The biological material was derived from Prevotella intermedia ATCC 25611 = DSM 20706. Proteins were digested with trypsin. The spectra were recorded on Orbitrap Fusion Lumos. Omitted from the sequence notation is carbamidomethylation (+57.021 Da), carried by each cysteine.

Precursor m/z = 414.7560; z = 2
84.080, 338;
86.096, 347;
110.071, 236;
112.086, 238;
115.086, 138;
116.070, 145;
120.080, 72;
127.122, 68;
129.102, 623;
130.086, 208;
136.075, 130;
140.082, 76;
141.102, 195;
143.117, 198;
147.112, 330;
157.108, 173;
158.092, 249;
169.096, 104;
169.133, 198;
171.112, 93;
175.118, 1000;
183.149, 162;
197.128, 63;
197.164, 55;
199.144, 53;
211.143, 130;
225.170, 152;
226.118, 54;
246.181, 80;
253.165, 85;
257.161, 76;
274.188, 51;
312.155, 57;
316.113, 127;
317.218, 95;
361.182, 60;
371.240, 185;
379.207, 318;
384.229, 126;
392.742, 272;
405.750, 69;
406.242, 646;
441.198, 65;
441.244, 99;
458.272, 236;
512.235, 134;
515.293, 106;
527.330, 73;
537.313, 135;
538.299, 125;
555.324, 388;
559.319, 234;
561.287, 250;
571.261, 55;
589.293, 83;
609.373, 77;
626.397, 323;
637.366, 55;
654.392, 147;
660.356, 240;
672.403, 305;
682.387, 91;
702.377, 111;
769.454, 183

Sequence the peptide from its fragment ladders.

From precursor m/z 414.7560 and charge 2+, the neutral mass comes to 827.497 Da.

y series, C-terminal end first, starting from the mass of water plus a proton (19.018):
y1 175.118: +156.100 = R
y2 274.188: +99.070 = V
y4 458.272: +184.084 = possibly P + S
y5 559.319: +101.047 = T
y6 672.403: +113.084 = L/I
How far from the last y ion to MH+? 156.10 = R

b series, N-terminal end first, starting from the mass of a proton (1.007):
b 371.240: +370.233 = an unresolved gap
b 555.324: +184.084 = possibly P + S
b 654.392: +99.068 = V
Delta (MH+ - H2O - last b): 156.10 = R

Partial sequence: RLT{184.084}VR. Any L could be I.

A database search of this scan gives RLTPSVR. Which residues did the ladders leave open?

184.084: PS, 184.085 by calculation
The whole peptide comes to 827.498 Da, against 827.497 measured.

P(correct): 99%
Ions assigned: 175.118 = y1; 274.188 = y2; 458.272 = y4; 559.319 = y5; 672.403 = y6; 371.240 = b3; 555.324 = b5; 654.392 = b6; 157.108 = y1-H2O; 158.092 = y1-NH3; 257.161 = y2-NH3; 441.244 = y4-NH3; 253.165 = b2-NH3; 537.313 = b5-H2O; 538.299 = b5-NH3; 637.366 = b6-NH3; 527.330 = a5; 626.397 = a6; 405.750 = parent-H2O 2+; 406.242 = parent-NH3 2+; 86.096 = immonium L/I; 112.086 = immonium R-NH3
Likely also present: APVDEAVK/2 at m/z 414.73, with 147.112 = y1; 169.096 = b2; 246.181 = y2; 317.218 = y3; 512.235 = b5; 561.287 = y5; 660.356 = y6